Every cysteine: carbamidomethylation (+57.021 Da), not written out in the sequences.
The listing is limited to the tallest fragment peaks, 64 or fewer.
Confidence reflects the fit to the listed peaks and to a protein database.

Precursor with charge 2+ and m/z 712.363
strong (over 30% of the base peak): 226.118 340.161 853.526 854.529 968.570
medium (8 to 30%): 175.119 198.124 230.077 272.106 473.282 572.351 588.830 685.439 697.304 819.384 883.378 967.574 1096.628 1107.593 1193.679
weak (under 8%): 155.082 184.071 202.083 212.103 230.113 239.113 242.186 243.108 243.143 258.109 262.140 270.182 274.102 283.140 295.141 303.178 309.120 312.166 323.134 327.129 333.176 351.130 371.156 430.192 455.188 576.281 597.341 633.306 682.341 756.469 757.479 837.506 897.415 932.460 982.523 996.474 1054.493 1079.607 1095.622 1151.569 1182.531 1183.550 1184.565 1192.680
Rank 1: unknown
Measured neutral mass: 1422.711 Da

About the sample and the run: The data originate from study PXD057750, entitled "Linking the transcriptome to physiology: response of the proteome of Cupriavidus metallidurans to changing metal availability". This sample is of Cupriavidus metallidurans CH34 origin. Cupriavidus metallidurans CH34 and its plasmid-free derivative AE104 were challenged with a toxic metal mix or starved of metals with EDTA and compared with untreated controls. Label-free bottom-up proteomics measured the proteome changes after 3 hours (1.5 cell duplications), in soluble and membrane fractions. Protease for the digest: trypsin. Peptides were fragmented with HCD and the spectra were recorded on Orbitrap Exploris 480.